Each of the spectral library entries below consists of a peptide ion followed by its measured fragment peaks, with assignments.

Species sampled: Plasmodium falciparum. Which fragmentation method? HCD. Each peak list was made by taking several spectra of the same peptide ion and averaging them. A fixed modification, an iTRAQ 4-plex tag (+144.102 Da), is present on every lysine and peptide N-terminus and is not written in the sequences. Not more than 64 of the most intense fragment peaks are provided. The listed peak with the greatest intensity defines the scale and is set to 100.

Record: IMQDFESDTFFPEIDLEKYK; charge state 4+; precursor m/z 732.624
136.076 Th / 3 = immonium Y
145.108 Th / 4 = tag ion
159.092 Th / 3
175.108 Th / 3
199.072 Th / 5 = int. ES-H2O
199.108 Th / 10 = int. PE-CO
203.067 Th / 3 = int. SD
217.082 Th / 4 = int. ES
217.134 Th / 3
221.129 Th / 5 = int. TF-CO
227.103 Th / 20 = int. PE
249.124 Th / 4 = int. TF
258.194 Th / 4 = b1
267.150 Th / 5
277.119 Th / 3 = int. FE
286.104 Th / 10 = int. SDT-H2O
291.216 Th / 12 = y1
304.115 Th / 5 = int. SDT
318.145 Th / 3
340.187 Th / 4 = int. PEI
346.141 Th / 4
363.742 Th / 3 = y3²⁺
374.172 Th / 3 = int. FPE
389.235 Th / 5 = b2
405.178 Th / 3
454.280 Th / 8 = y2
454.720 Th / 3
455.215 Th / 10 = int. PEID
474.942 Th / 13 = y9³⁺
484.806 Th / 13 = y5²⁺
517.294 Th / 10 = b3
523.965 Th / 3 = y10³⁺
542.320 Th / 8 = y6²⁺
597.268 Th / 3
598.862 Th / 20 = y7²⁺
606.274 Th / 4
630.315 Th / 3
632.321 Th / 46 = b4
654.378 Th / 5 = y8-H2O²⁺
656.805 Th / 5
663.383 Th / 14 = y8²⁺
702.904 Th / 3 = y9-H2O²⁺
710.909 Th / 13
711.410 Th / 13
711.910 Th / 100 = y9²⁺
726.478 Th / 9 = y3
751.395 Th / 4 = a5
779.390 Th / 20 = b5
784.443 Th / 4
785.444 Th / 26 = y10²⁺
855.521 Th / 7 = y4
858.979 Th / 4 = y11²⁺
908.433 Th / 22 = b6
910.003 Th / 3
968.606 Th / 8 = y5
977.452 Th / 4 = b7-H2O
995.462 Th / 3 = b7
1083.633 Th / 9 = y6
1110.493 Th / 8 = b8
1193.530 Th / 10 = b9-H2O
1196.714 Th / 4 = y7
1211.539 Th / 5 = b9
1278.710 Th / 4
1422.813 Th / 5 = y9
Chance of being right: 99%